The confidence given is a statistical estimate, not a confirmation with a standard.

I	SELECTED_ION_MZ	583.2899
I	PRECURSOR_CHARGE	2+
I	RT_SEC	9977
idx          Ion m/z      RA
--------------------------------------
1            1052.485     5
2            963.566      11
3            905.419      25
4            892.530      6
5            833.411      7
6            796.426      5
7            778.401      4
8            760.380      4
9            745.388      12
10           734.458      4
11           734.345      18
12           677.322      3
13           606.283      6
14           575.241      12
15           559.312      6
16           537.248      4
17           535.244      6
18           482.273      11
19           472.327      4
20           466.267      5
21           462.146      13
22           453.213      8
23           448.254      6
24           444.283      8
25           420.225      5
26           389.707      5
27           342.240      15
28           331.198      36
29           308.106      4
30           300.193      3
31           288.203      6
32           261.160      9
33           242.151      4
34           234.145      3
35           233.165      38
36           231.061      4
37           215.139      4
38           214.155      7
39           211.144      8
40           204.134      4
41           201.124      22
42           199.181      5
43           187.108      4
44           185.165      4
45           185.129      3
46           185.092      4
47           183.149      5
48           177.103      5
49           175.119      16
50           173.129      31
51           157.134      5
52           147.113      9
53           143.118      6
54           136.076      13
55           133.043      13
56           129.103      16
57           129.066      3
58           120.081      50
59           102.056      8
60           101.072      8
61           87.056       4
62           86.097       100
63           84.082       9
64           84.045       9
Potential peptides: {"LFC(cam)WDIPSK": "firm, 99%"}
Mods: carbamidomethylation on C3
Formula: C55H80N12O14S
Share of listed intensity explained: 55%
Backbone bonds with an ion: 8 of 8
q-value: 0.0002
Observed mass: 1164.565 Da
Order taken from the database: none
What each peak is: 86.097 imm. L/I, 120.081 imm. F, 233.165 a2, 331.198 y3, 905.419 y7, 129.103 y1-H2O, 133.043 imm. C(cam), 462.146 int. C(cam)WD, 745.388 y6, 147.113 y1, 84.082 imm. K-NH3, 261.160 b2, 444.283 y4, 453.213 y7++, 211.144 int. IP, 559.312 y5, 1052.485 y8, 183.149 int. IP-CO, 185.092 int. PS, 308.106 int. FC(cam), 234.145 y2

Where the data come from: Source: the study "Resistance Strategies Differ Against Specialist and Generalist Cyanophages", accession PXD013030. The sample: organism: Synechococcus; treatment: cyanophage infection. Peptides were produced with trypsin as the protease. Instrument: Q Exactive (fragmentation by HCD).